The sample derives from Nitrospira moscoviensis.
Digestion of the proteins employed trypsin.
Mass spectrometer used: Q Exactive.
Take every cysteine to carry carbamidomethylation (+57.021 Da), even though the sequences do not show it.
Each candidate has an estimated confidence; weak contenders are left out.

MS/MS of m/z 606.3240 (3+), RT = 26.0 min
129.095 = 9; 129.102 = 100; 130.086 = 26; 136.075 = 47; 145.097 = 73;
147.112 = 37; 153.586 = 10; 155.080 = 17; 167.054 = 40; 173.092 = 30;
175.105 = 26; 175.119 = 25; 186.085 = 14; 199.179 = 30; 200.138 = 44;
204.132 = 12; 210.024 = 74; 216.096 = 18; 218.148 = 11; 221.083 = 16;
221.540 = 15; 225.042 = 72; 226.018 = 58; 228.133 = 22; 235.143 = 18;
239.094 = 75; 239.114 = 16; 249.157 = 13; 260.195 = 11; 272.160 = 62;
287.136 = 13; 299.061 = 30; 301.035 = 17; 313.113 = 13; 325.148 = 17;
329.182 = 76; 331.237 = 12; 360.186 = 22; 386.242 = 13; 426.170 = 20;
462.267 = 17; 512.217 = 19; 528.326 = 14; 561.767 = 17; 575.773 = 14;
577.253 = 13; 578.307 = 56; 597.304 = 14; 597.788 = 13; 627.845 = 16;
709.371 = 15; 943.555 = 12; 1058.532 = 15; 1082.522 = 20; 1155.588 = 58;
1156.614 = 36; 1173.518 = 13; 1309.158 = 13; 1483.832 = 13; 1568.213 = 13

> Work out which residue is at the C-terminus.
R, that is, arginine.

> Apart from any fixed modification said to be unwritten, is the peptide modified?
The answer is no.

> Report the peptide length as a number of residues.
It has 17 residues.

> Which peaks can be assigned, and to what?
{"y1 +R": 175.119, "y4 +KPQ": 528.326, "y5^2+ +E": 329.182, "y10^2+": 578.307, "y11^2+ +V": 627.845, "b2 +TA": 173.092, "b4 +GG": 287.136, "b14^2+": 709.371, "b2-H2O": 155.080, "a2": 145.097, "internal GGI": 228.133, "internal KEK": 386.242, "imm(Y)": 136.075}

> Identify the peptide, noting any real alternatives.
TAGGIYVPDSAKEKPQR, 90%

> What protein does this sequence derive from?
Co-chaperonin GroES (groS, A0A0K2GAU8), residues 33 to 49.

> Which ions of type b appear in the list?
b2, b4 and b14.

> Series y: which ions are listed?
y1, y4, y5, y10 and y11.

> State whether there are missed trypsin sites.
Cleavage did not occur after K12; the total is 1.